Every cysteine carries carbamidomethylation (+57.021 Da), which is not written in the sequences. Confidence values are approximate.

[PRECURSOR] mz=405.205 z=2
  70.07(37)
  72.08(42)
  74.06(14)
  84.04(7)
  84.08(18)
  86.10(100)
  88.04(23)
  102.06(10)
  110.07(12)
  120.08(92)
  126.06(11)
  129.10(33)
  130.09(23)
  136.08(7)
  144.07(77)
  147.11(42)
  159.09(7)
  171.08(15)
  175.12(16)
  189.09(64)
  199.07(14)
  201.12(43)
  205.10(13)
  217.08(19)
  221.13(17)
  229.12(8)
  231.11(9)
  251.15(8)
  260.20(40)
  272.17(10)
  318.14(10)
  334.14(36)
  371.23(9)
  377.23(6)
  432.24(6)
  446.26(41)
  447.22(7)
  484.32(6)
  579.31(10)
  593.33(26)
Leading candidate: DTFGELK [strong]
PTMs: none
Chemical formula: C36H56N8O13
Share of listed intensity explained: 64%
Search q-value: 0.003
Protein: Fumarate hydratase, mitochondrial (fh, A0A8P4K5Y6)
Protein's organism: Dicentrarchus labrax
Precursor neutral mass: 808.395 Da
Assignments: [(74.06, "immonium T"), (84.04, "immonium E-H2O"), (84.08, "immonium K-NH3"), (86.10, "immonium L/I"), (88.04, "a1"), (102.06, "immonium E"), (120.08, "immonium F"), (129.10, "y1-H2O"), (130.09, "y1-NH3"), (147.11, "y1"), (189.09, "a2"), (199.07, "b2-H2O"), (205.10, "int(FG)"), (217.08, "b2"), (260.20, "y2"), (334.14, "int(FGE)"), (371.23, "y3-H2O"), (446.26, "y4"), (447.22, "int(FGEL)"), (593.33, "y5")]

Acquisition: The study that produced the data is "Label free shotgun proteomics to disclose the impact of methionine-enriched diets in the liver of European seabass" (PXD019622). Organism of origin: Dicentrarchus labrax. Experimental condition: material: liver; time: 85 days of feeding. For digestion, trypsin was used. These spectra were measured on Q Exactive.